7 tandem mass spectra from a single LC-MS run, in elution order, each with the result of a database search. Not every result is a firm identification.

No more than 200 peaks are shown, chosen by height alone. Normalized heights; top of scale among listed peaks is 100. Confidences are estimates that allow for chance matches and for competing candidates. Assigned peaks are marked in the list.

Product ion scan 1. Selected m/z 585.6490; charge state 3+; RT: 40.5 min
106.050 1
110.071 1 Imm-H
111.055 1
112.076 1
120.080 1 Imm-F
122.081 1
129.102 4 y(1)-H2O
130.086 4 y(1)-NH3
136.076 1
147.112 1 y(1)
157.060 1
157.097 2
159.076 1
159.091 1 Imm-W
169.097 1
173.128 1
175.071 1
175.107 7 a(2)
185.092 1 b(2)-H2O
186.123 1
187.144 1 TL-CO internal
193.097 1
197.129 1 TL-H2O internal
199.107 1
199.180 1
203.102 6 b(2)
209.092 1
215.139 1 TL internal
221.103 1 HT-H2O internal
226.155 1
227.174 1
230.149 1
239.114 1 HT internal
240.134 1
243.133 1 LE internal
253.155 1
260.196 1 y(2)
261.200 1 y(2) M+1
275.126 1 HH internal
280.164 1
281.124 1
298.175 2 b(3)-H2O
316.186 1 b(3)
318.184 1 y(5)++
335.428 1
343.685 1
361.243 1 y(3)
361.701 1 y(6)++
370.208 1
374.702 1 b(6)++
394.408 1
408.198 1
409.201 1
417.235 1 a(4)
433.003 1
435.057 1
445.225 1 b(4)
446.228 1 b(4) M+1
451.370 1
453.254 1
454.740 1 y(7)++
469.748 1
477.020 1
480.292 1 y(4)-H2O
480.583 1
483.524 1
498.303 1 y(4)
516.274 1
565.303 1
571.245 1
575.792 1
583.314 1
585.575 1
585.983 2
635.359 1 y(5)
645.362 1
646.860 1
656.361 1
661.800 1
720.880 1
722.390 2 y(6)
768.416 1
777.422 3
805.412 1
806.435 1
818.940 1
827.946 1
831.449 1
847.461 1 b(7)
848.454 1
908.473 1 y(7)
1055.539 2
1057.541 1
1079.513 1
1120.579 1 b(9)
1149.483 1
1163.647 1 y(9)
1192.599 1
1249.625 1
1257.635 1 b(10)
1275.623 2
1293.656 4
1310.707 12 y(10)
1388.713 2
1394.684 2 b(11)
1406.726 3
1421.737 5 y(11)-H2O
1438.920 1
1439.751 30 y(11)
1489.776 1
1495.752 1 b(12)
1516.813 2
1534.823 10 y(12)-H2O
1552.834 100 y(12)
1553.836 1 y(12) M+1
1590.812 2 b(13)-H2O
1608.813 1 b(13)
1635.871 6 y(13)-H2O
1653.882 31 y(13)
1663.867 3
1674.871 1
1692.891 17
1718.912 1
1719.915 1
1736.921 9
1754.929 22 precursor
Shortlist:
* TTLEFRVWSHHTIK, probability 99%
Elemental formula: C81H123N23O21
Theoretical neutral mass: 1753.9264 Da
Precursor mass error: -0.7 ppm

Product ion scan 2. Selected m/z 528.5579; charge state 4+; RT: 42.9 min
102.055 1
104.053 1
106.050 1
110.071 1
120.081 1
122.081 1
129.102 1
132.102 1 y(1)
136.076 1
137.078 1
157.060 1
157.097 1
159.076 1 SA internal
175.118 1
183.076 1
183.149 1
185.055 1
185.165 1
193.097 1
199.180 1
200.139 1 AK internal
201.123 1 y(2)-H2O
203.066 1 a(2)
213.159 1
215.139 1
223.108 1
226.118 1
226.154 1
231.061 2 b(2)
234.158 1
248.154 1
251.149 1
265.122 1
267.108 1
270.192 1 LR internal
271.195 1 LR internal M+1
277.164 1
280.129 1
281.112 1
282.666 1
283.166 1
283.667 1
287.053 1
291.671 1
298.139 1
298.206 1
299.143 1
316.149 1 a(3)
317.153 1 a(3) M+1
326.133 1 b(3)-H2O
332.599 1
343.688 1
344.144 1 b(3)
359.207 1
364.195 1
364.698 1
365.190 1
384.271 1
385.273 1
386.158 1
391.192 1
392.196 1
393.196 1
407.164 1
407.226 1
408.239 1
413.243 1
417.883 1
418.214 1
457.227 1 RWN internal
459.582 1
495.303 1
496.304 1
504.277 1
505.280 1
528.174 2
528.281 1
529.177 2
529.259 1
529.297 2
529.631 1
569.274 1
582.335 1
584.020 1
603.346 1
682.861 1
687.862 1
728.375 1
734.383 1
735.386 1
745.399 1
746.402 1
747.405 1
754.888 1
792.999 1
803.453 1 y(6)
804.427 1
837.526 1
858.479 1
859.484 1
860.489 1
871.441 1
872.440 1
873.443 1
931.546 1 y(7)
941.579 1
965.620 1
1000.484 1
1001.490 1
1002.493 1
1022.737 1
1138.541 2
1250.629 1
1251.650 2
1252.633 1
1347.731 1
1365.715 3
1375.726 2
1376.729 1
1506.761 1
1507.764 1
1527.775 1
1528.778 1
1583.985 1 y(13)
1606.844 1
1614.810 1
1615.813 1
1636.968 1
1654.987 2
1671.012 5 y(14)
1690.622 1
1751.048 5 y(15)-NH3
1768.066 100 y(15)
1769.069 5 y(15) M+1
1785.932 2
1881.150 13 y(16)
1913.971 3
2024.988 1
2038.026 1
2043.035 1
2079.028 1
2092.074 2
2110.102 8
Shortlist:
* DDIPSALRIAKKKRWNSI, probability 60%
* something else, probability 40%

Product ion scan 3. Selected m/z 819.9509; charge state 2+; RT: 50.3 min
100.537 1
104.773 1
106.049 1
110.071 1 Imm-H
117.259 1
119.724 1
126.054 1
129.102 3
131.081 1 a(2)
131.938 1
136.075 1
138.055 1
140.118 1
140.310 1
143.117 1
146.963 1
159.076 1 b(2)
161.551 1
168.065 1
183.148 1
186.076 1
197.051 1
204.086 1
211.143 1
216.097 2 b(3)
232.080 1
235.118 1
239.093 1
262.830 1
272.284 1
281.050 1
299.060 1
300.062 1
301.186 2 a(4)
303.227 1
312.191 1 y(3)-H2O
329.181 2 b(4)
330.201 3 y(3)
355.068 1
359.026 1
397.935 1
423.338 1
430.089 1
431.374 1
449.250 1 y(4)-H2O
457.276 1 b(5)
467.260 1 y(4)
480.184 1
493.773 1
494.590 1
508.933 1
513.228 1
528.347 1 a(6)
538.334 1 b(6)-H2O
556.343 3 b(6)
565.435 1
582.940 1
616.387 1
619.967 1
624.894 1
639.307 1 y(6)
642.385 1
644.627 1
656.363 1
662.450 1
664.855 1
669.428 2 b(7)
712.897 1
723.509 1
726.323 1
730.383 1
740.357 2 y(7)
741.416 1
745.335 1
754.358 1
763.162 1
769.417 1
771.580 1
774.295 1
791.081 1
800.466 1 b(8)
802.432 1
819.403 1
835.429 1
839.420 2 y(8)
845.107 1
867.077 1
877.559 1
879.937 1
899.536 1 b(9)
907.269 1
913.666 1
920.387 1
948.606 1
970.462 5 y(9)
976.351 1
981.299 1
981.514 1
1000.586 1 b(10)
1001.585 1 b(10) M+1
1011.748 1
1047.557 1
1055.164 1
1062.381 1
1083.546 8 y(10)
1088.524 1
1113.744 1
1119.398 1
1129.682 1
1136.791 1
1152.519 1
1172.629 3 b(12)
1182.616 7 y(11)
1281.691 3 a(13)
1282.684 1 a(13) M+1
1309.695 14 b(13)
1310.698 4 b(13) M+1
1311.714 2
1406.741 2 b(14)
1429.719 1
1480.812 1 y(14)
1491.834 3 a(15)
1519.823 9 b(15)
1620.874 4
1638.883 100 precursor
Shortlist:
* SAGIKVIMVTGDHPIT, probability 99%
Elemental formula: C72H123N19O22S
Theoretical neutral mass: 1637.8811 Da
Precursor mass error: +3.8 ppm

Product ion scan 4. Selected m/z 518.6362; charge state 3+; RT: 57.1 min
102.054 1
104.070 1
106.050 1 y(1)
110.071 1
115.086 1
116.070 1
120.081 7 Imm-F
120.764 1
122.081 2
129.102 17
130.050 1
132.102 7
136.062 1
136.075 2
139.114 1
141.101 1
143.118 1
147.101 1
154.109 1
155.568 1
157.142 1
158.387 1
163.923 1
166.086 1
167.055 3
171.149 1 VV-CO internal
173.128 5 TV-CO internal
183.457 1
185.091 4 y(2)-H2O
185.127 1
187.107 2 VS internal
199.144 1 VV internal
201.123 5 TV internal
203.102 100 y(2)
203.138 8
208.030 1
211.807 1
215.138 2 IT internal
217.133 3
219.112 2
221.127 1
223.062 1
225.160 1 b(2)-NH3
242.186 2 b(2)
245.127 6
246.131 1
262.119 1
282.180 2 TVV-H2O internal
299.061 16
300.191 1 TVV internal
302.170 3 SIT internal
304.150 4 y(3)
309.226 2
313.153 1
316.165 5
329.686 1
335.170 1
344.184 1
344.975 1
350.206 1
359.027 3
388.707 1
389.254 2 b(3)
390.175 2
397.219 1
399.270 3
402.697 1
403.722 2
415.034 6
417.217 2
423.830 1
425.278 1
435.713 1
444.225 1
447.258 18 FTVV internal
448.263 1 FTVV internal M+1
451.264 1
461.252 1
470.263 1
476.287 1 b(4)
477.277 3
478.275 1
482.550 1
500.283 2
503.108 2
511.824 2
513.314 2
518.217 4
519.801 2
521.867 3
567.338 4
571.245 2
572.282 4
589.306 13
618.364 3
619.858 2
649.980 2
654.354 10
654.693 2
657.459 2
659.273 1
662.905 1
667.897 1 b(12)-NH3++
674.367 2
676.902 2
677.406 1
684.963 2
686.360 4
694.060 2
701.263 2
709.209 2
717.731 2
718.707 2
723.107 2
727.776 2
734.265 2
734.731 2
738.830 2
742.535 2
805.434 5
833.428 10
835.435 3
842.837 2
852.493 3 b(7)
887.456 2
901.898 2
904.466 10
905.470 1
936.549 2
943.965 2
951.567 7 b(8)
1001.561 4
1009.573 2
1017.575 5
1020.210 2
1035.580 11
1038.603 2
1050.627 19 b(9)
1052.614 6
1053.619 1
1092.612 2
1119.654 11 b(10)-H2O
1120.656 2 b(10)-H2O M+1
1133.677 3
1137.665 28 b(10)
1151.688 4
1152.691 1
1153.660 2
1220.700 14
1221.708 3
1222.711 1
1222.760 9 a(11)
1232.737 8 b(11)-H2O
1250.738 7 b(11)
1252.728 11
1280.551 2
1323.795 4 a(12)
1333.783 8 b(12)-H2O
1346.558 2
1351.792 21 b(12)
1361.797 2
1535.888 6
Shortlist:
* KLFSKFTVVSITPS, probability 99%
Elemental formula: C74H120N16O20
Theoretical neutral mass: 1552.8865 Da
Precursor mass error: +0.2 ppm

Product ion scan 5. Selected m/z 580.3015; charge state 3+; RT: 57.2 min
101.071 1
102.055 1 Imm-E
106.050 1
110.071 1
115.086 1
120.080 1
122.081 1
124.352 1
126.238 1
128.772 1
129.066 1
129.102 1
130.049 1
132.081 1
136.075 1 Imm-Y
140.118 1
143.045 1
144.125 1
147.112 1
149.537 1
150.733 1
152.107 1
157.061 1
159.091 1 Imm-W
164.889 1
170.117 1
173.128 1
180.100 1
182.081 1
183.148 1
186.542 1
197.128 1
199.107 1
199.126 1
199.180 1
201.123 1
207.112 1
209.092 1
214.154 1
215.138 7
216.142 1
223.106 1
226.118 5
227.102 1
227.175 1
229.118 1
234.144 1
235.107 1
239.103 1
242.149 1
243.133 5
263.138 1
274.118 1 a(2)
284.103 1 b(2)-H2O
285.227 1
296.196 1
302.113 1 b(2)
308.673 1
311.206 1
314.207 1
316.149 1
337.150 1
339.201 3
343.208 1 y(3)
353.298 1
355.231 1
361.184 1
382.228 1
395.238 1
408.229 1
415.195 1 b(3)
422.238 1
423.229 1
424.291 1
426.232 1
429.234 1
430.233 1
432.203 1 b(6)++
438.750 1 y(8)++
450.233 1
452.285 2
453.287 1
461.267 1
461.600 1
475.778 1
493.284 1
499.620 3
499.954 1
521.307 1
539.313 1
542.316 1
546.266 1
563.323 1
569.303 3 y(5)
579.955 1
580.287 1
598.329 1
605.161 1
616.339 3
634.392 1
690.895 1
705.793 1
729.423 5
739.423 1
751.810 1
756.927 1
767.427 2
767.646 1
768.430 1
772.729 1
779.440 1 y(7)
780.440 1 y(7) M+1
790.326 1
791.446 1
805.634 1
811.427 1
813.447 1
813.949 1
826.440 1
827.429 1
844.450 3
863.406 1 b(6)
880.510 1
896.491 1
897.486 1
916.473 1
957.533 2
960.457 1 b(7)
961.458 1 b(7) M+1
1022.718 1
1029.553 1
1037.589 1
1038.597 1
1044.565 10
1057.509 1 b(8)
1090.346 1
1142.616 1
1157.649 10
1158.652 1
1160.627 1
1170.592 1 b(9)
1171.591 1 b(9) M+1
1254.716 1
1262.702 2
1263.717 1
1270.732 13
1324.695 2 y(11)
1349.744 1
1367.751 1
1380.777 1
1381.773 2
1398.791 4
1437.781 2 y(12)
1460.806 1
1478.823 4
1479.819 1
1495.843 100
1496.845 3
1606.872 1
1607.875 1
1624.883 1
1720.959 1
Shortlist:
* DWIYREPPLPEPAR, probability 60%
* something else, probability 40%

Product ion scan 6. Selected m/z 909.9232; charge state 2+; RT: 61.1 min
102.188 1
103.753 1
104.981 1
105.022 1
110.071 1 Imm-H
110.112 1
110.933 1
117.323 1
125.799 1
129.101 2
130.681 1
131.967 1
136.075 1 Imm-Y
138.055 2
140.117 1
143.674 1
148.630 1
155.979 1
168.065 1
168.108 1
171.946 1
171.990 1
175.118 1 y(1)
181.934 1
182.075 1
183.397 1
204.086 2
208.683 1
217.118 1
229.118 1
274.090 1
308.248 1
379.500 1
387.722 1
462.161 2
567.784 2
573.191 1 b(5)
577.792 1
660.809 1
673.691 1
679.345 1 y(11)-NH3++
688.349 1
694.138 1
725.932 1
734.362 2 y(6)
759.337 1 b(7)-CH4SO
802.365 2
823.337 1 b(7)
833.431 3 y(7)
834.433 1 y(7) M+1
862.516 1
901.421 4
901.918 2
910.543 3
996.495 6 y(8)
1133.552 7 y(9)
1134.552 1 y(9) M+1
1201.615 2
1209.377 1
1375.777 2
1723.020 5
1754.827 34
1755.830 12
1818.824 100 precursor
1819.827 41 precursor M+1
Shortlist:
* (pyro)-QAM(ox)DQLHYVTELTDR, probability 90%
Elemental formula: C77H119N21O28S
Theoretical neutral mass: 1817.8254 Da
Precursor mass error: +3.5 ppm

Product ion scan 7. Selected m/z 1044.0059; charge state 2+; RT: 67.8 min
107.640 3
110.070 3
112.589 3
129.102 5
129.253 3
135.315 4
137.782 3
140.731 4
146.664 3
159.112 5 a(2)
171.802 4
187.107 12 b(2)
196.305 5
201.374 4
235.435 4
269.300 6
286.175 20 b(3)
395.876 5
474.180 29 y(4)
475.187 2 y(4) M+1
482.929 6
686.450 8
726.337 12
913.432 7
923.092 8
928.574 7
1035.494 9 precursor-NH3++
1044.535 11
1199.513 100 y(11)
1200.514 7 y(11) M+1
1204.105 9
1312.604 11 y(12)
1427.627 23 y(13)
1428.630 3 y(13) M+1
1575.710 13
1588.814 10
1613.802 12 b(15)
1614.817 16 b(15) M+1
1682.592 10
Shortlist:
* SVVINFDLPVDKDGNPDNE, probability 90%
Elemental formula: C90H139N23O34
Theoretical neutral mass: 2085.9855 Da
Precursor mass error: +5.6 ppm

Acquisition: Taxonomy: Bos taurus. The samples were not digested with a protease.